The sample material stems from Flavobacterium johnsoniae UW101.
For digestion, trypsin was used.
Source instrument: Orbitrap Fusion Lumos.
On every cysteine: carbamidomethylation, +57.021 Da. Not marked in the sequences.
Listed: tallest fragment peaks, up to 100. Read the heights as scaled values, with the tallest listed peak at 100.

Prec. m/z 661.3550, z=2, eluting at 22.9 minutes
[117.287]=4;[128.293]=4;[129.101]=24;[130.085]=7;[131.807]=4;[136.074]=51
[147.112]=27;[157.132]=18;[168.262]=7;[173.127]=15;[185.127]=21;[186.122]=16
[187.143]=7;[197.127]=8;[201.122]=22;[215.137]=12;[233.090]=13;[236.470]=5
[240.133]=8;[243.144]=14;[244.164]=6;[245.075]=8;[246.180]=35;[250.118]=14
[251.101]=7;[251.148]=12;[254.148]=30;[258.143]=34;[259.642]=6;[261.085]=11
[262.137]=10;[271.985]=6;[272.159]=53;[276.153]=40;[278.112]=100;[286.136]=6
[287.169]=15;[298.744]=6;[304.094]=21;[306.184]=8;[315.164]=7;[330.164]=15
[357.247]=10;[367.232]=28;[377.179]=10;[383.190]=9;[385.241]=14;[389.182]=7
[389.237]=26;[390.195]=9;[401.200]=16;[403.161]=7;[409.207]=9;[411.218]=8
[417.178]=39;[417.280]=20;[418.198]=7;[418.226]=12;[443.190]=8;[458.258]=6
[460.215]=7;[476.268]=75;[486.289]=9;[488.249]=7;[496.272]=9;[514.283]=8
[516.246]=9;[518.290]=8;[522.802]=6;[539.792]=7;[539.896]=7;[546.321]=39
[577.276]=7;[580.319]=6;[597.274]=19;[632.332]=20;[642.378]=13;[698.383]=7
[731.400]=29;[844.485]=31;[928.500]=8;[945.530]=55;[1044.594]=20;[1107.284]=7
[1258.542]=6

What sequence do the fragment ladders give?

The 2+ precursor ion, m/z 661.3550, has neutral mass 1320.695 Da.

Stepping through the y ions from the C-terminus, beginning from water plus a proton (19.018):
y1 147.112: +128.094 = K
y2 276.153: +129.041 = E
y3 390.195: +114.042 = N
y4 518.290: +128.095 = K
y5 632.332: +114.042 = N
y6 731.400: +99.068 = V
y7 844.485: +113.085 = L/I
y8 945.530: +101.045 = T
y9 1044.594: +99.064 = V
Intact peptide (MH+) less the final y ion: 277.11 = a gap that fits N + Y (order open)

Beginning at a proton (1.007), read the b ions from the N-terminus:
b2 278.112: +277.105 = a gap that fits N + Y (order open)
b3 377.179: +99.067 = V

Result: [277.105]VTLVNKNEK, incomplete where a mass is shown. Any L could be I.

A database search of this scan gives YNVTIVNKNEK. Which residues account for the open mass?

YN accounts for the 277.105 gap (calc. 277.106).
Its calculated mass is 1320.704 Da, and the precursor gives 1320.695.

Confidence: 99%
Fragment annotation:
y1-18 129.10
y1-17 130.09
imm Y 136.07
y1 147.11
a2 250.12
y2-18 258.14
b2-17 261.09
y2 276.15
b2 278.11
NVT internal 315.16
b3 377.18
y3 390.20
b4-18 460.22
y4 518.29
y9^2 522.80
y5 632.33
y6 731.40
y7 844.49
y8-17 928.50
y8 945.53
y9 1044.59